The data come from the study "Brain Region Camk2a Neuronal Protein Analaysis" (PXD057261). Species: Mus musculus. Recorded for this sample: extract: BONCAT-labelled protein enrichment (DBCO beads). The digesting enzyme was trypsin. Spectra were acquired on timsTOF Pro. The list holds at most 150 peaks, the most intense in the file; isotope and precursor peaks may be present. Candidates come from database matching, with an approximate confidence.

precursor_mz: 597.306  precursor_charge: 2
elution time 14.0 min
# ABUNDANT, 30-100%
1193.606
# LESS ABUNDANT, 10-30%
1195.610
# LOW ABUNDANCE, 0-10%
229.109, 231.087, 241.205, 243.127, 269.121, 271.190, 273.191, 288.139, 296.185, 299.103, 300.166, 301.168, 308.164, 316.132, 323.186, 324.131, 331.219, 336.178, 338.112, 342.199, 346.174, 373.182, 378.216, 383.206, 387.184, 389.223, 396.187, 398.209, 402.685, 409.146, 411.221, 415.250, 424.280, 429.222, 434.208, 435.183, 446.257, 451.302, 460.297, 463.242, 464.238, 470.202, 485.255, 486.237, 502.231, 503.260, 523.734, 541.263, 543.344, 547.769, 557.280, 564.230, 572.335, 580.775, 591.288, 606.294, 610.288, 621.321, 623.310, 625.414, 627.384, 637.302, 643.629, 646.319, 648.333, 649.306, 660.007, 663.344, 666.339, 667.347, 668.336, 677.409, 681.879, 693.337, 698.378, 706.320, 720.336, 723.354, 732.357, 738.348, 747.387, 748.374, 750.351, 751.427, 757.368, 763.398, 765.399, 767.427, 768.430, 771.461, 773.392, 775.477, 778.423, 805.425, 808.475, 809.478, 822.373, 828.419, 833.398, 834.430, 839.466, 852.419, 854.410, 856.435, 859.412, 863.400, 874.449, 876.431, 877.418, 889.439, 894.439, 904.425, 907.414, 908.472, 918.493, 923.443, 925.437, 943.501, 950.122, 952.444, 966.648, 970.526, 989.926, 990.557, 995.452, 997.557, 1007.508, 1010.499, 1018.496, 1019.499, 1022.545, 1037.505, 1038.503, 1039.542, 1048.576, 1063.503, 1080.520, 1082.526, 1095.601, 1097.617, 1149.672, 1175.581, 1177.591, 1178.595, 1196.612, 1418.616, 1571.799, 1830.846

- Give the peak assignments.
  331.219 [y2]; 503.260 [y4]; 666.339 [y5]; 765.399 [y6]; 383.206 [y6++]; 894.439 [y7]; 1080.520 [y8]; 300.166 [b2]; 748.374 [b6]; 863.400 [b7]; 429.222 [y3-NH3]; 485.255 [y4-H2O]; 486.237 [y4-NH3]; 648.333 [y5-H2O]; 649.306 [y5-NH3]; 747.387 [y6-H2O]; 876.431 [y7-H2O]; 877.418 [y7-NH3]; 1063.503 [y8-NH3]; 1193.606 [prec]; 301.168 [b2 isotope]; 667.347 [y5 isotope]

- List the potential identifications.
  LWEVYGDRR
Posterior probability: 99%

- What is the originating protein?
  Pre-mRNA-processing factor 17 (Cdc40, Q9DC48), residues 315 to 323.

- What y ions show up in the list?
  y2, y4, y5, y6, y7 and y8.

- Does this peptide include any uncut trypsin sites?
  The sequence shows 1: after R8.

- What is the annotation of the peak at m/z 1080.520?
  The peak at m/z 1080.520 is y8: the last 8 residues (WEVYGDRR), charge 1+.